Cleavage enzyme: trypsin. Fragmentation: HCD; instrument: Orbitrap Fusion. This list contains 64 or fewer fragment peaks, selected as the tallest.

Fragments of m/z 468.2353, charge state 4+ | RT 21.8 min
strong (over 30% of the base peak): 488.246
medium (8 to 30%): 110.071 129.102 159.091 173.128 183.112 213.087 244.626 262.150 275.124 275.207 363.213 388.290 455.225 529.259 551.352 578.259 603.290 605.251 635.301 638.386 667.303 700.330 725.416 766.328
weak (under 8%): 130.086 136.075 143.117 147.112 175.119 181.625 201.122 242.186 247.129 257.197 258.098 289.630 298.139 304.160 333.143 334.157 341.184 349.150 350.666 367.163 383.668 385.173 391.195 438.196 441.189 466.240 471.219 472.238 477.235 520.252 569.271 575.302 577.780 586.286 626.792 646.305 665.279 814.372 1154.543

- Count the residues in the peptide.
  Length: 16 residues.

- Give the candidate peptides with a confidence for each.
  LSLQHHPDKNPDPESR
Estimated confidence: 99%

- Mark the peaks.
  immonium H = 110.071, a2 = 173.128, y1 = 175.119, b2-H2O = 183.112, b2 = 201.122, internal-PD = 213.087, y4^2 = 244.626, internal-HH-CO = 247.129, y2 = 262.150, internal-HH = 275.124, internal-PDK = 341.184, y6^2 = 350.666, y3 = 391.195, internal-PDKN = 455.225, internal-SLQH = 466.240, y4-NH3 = 471.219, y4 = 488.246, y9-H2O^2 = 520.252, y9^2 = 529.259, y10-NH3^2 = 569.271, y10^2 = 577.780, y15^3 = 586.286, y11^2 = 646.305, internal-PDKNPD = 667.303, y6 = 700.330, y7 = 814.372, y10 = 1154.543

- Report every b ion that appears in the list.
  b2.

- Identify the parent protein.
  Chaperone protein dnaJ 50 (C50, Q8GUN6), residues 57 to 72; it is shared, with other genes numbering 1.